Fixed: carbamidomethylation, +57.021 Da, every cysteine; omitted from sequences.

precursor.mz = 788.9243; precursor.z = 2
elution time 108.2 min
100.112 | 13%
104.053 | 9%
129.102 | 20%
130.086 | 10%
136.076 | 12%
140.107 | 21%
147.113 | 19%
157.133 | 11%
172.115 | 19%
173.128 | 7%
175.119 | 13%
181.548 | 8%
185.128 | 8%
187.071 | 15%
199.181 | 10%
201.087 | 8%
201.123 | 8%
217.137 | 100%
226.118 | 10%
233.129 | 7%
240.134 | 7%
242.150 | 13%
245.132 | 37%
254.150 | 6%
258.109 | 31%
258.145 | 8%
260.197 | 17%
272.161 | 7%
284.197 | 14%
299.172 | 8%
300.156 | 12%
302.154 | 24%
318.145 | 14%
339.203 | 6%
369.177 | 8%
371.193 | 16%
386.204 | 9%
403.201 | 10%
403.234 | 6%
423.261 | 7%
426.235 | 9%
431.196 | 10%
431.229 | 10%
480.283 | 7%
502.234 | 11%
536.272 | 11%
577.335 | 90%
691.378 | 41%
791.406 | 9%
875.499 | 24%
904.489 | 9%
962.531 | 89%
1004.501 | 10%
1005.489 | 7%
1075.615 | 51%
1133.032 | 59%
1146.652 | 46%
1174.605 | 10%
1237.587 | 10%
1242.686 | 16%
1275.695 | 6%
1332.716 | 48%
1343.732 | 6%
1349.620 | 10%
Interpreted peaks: 147.11 (y1) | 260.20 (y2) | 423.26 (y3) | 480.28 (y4) | 577.34 (y5) | 691.38 (y6) | 875.50 (y7) | 962.53 (y8) | 1075.62 (y9) | 1146.65 (y10) | 1275.70 (y11) | 1332.72 (y12) | 245.13 (b2) | 302.15 (b3) | 431.20 (b4) | 502.23 (b5) | 129.10 (y1-H2O) | 130.09 (y1-NH3) | 217.14 (a2) | 403.20 (a4) | 157.13 (internal AL-CO) | 173.13 (internal LS-CO) | 185.13 (internal AL) | 187.07 (internal GE) | 201.09 (internal EA) | 201.12 (internal LS) | 254.15 (internal SK[Propionyl]-H2O) | 258.11 (internal GEA) | 272.16 (internal SK[Propionyl]) | 299.17 (internal K[Propionyl]N) | 300.16 (internal LGE) | 318.15 (internal PGY) | 371.19 (internal LGEA) | 386.20 (internal SK[Propionyl]N) | 431.23 (internal PGYI) | 104.05 (immonium M) | 136.08 (immonium Y)
Likeliest peptide: MLGEALSK[Propionyl]NPGYIK - 0.90
Mods: propionylation on K8 | Formula: C71H117N17O21S | Calculated monoisotopic mass: 1575.8331 Da | Mass error: +0.6 ppm | Protein match: Prohibitin-2 (PHB2, Q99623) | Measured neutral mass: 1575.834 Da | Stretches of unproven order: M1-L2

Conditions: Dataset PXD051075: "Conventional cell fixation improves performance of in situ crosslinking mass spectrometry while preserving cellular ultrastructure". Species in the dataset: Escherichia coli and Homo sapiens. Experimental condition: strain: A549; material: cells; treatment: no fixation; dose: 1 mM labeling reagent; time: 30 min labeling; medium: Ham's F-12K with 10% FBS. The protein sample was treated with trypsin for digestion. Tandem mass spectra were obtained on Orbitrap Eclipse by means of HCD fragmentation.